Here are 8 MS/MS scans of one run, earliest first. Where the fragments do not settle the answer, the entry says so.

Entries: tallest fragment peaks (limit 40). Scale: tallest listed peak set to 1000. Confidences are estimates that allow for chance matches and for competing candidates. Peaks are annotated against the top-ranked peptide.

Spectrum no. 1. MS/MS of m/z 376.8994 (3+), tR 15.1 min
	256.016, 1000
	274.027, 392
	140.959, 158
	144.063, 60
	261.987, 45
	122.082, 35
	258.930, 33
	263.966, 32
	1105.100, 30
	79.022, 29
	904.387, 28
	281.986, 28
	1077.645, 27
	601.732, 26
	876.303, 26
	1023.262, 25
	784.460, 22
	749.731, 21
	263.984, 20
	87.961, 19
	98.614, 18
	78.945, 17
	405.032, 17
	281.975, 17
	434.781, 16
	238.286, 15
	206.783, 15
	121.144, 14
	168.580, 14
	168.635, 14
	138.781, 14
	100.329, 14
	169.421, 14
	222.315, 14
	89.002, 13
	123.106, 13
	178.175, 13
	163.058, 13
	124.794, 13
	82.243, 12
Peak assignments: -
Candidate: no confident match

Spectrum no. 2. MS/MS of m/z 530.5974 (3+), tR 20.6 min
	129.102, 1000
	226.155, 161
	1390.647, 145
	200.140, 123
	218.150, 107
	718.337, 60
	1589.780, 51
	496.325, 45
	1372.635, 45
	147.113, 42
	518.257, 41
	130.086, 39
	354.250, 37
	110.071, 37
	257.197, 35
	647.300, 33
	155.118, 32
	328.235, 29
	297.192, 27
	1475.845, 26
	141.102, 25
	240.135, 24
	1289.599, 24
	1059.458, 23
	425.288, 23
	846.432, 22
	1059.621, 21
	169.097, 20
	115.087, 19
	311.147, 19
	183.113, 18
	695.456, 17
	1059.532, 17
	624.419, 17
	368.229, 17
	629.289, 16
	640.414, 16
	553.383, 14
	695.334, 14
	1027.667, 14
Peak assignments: -
Candidate: unassigned

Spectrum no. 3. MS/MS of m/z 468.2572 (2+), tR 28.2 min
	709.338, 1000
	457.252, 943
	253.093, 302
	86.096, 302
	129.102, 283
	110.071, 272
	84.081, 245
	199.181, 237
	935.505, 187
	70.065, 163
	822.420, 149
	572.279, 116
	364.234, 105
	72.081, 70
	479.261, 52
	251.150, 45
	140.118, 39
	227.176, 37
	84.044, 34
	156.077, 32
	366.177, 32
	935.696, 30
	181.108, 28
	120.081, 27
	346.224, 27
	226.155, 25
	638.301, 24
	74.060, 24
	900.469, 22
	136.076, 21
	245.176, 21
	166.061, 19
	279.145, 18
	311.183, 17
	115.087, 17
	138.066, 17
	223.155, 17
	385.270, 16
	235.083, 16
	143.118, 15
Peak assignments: 457.252 y5, 572.279 y6, 709.338 y7, 822.420 y8, 227.176 b2, 364.234 b3, 479.261 b4, 346.224 b3-H2O, 199.181 a2, 935.505 precursor, 223.155 internal IH-CO, 251.150 internal IH, 253.093 internal HD, 311.183 internal PGR, 366.177 internal IHD, 70.065 immonium P, 86.096 immonium L/I, 110.071 immonium H
Candidate: IIHDPGRGA
Conf.: 0.95
Formula: C40H66N14O12
Bonds covered: 4 of 8
Protein's organism: Homo sapiens
Stretches of unproven order: P5-A9

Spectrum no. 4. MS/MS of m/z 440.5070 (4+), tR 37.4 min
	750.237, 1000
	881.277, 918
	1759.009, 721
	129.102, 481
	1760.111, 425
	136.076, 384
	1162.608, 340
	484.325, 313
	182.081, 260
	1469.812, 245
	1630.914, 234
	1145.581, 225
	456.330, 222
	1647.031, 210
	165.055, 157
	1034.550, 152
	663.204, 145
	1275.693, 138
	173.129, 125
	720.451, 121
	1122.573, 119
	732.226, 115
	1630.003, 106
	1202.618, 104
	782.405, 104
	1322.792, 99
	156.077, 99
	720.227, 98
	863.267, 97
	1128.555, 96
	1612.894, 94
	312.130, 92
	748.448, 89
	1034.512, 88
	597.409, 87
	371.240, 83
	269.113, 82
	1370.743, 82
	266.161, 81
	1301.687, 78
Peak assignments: -
Candidate: unknown

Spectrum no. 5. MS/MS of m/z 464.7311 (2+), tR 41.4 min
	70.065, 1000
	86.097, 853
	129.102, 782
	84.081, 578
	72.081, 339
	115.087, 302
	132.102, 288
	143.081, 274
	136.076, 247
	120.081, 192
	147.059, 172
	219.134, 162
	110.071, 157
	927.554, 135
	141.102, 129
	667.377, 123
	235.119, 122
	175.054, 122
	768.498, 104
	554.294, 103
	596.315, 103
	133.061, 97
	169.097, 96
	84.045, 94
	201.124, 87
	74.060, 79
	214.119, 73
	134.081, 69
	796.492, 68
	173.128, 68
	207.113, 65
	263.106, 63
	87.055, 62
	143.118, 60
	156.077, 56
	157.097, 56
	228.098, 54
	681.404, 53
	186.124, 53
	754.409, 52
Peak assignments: 132.102 y1, 667.377 y6, 754.409 y7, 175.054 b2, 147.059 a2, 70.065 immonium P, 72.081 immonium V, 74.060 immonium T, 86.097 immonium L/I, 110.071 immonium H
Candidate: ACSPVHTTL
Conf.: 0.55
Other contenders: something else, probability 0.45

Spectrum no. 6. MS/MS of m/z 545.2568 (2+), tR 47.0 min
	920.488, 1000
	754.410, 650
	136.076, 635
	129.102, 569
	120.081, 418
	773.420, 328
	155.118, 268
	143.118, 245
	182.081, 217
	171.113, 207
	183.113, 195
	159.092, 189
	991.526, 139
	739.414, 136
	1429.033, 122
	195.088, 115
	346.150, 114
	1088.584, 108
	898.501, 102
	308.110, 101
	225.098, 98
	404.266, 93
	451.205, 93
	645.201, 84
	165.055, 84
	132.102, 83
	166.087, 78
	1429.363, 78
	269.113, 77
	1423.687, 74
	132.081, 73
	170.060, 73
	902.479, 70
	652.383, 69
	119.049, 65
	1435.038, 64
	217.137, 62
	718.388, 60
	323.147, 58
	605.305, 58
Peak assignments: -
Candidate: no reliable match

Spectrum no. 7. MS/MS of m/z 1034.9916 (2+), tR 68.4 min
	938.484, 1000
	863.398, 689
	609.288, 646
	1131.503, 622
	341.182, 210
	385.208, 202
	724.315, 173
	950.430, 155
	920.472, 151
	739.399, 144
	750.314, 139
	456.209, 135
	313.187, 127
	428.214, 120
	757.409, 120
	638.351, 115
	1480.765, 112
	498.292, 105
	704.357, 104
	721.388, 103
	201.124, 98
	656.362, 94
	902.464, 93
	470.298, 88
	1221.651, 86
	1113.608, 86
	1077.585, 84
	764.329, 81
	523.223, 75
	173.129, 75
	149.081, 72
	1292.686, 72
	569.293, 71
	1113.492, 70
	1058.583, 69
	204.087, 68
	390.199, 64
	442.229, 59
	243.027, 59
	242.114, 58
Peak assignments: -
Candidate: not identified

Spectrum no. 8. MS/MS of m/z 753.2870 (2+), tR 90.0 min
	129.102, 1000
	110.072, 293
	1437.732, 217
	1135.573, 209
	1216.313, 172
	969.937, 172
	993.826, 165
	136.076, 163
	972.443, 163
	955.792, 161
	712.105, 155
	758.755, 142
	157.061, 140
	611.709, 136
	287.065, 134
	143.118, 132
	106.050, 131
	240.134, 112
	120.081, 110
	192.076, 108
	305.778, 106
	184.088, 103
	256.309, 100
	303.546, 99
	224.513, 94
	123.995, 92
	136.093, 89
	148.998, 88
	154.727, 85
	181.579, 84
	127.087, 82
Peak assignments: -
Candidate: unknown

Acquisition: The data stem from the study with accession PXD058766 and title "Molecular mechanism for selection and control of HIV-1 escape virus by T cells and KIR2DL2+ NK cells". Species listed for the study: Homo sapiens and Human immunodeficiency virus 1. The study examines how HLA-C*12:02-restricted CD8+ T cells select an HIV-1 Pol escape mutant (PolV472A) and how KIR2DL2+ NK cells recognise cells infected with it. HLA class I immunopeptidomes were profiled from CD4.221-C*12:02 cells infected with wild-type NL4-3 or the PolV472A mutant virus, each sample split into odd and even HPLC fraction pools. Sample conditions: strain: CD4.221-C*12:02; material: B lymphoblastoid cells; treatment: HIV-1 NL4-3 PolV472A infection; genotype: virus Pol V472A mutant; time: 3 days post infection; extract: HLA class I peptides (W6/32 immunoprecipitation); fraction: even fraction pool. Keep in mind that nobody digested this sample with a protease before measuring it. MS used: Q Exactive HF.